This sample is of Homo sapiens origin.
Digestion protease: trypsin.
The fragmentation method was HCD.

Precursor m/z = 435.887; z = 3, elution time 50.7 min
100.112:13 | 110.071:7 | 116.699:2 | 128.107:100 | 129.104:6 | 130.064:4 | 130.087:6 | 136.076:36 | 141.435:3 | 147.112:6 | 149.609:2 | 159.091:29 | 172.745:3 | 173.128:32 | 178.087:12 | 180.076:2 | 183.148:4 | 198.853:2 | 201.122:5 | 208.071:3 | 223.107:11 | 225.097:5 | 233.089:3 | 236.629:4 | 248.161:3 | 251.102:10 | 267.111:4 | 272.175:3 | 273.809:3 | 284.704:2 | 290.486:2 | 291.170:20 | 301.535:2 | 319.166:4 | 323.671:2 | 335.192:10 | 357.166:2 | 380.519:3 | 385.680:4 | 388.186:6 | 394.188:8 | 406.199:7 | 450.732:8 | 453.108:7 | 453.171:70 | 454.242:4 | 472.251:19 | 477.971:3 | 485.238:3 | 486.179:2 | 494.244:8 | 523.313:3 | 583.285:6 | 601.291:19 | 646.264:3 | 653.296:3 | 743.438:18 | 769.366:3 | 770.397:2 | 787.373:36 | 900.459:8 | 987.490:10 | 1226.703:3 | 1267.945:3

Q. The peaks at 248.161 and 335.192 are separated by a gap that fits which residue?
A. Here the gap is 87.031, a match for serine (S) with its residue mass of 87.032.

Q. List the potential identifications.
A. (ac)-IYSLWEHSTK
Conf.: very high

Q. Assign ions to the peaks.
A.
m/z 110.071: imm H
m/z 128.107: a1
m/z 130.087: y1-NH3
m/z 136.076: imm Y
m/z 147.112: y1
m/z 159.091: imm W
m/z 173.128: internal SL-CO
m/z 201.122: internal SL
m/z 223.107: internal YS-CO
m/z 225.097: internal HS
m/z 236.629: y4++
m/z 248.161: y2
m/z 251.102: internal YS
m/z 267.111: internal EH
m/z 291.170: a2
m/z 319.166: b2
m/z 335.192: y3
m/z 385.680: y6-NH3++
m/z 388.186: b3-H2O
m/z 394.188: y6++
m/z 406.199: b3
m/z 450.732: y7++
m/z 454.242: y4-H2O
m/z 472.251: y4
m/z 485.238: y8-H2O++
m/z 494.244: y8++
m/z 583.285: y5-H2O
m/z 601.291: y5
m/z 769.366: y6-H2O
m/z 787.373: y6
m/z 900.459: y7
m/z 987.490: y8

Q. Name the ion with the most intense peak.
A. For m/z 128.107, the assignment is a1: the first residue (I), charge 1+, minus CO.